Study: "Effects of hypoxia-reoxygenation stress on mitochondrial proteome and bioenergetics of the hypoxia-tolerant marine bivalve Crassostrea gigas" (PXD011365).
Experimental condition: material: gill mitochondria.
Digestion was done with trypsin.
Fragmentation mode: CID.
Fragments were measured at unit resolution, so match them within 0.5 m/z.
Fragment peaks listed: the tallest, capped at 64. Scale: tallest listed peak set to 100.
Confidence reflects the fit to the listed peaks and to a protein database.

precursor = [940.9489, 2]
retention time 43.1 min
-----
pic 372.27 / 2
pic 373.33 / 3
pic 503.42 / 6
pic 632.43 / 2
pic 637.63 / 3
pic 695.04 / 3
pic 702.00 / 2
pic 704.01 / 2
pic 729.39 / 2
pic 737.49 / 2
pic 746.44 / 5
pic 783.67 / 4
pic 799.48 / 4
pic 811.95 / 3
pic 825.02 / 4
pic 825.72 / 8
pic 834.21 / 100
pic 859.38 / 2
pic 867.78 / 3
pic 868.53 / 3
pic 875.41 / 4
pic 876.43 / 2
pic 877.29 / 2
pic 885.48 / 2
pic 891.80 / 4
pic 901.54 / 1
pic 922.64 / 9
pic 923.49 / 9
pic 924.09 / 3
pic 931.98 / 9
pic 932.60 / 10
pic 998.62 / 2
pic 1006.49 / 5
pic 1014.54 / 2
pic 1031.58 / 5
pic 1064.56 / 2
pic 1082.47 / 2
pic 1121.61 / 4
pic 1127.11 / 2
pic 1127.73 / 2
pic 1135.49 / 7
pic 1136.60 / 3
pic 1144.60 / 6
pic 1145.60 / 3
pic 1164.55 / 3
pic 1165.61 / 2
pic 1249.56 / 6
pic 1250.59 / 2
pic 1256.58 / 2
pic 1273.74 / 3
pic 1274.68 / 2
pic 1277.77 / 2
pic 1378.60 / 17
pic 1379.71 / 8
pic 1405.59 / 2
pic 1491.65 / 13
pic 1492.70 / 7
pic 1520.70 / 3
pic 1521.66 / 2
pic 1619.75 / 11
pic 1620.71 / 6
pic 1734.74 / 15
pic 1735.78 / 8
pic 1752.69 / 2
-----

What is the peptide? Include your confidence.
VDTYEELRENELQDK
Confidence: 0.99

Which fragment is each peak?
503.42 is y4, 746.44 is y6, 875.41 is y7, 1031.58 is y8, 1144.60 is y9, 1273.74 is y10, 834.21 is y13^2, 1006.49 is b8, 1135.49 is b9, 1249.56 is b10, 1378.60 is b11, 1491.65 is b12, 1619.75 is b13, 1734.74 is b14, 372.27 is y3-18, 729.39 is y6-17, 1256.58 is y10-17, 931.98 is precursor-18^2, 876.43 is y7 isotope, 1136.60 is b9 isotope, 1145.60 is y9 isotope, 1250.59 is b10 isotope, 1274.68 is y10 isotope, 1379.71 is b11 isotope, 1492.70 is b12 isotope, 1620.71 is b13 isotope, 1735.78 is b14 isotope